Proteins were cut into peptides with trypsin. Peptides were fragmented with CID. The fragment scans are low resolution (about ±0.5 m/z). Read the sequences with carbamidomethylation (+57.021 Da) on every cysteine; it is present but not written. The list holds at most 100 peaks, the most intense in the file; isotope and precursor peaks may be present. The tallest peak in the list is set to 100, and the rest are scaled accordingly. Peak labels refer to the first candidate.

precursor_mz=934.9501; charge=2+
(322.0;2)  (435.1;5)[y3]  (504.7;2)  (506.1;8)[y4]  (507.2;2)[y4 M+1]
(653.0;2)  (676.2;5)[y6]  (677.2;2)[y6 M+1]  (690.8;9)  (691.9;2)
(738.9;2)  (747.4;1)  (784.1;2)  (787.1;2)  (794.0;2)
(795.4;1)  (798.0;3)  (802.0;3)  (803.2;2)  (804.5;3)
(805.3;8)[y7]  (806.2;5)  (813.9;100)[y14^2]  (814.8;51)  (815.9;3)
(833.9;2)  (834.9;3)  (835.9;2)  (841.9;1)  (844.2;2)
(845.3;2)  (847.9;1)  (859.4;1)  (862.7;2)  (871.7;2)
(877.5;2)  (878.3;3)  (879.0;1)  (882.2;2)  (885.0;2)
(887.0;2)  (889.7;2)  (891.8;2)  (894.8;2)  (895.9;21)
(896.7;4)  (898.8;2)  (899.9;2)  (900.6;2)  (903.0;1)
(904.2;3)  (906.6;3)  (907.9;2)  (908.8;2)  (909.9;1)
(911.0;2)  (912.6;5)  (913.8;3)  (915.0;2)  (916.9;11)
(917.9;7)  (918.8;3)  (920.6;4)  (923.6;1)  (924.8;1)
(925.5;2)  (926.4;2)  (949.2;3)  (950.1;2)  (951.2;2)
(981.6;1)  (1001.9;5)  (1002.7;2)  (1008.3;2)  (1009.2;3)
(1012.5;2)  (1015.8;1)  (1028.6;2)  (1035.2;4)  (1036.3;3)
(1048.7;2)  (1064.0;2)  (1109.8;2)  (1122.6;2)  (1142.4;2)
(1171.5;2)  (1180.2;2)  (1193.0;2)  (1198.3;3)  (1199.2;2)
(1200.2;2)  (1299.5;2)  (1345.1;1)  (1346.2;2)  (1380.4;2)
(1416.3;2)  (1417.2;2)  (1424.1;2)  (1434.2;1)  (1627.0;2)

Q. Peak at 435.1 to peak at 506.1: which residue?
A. The gap amounts to 71.0; the matching residue is alanine (A) at residue mass 71.0.

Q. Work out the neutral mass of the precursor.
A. 1867.886 Da = 2 × (m/z − 1.00728).

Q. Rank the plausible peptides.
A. EIPDDTYTEEGLALFR
Est. probability: 99%

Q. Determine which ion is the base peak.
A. You are looking at y14^2 at m/z 813.9, which corresponds to the last 14 residues (PDDTYTEEGLALFR), charge 2+.

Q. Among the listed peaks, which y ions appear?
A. y3, y4, y6, y7 and y14.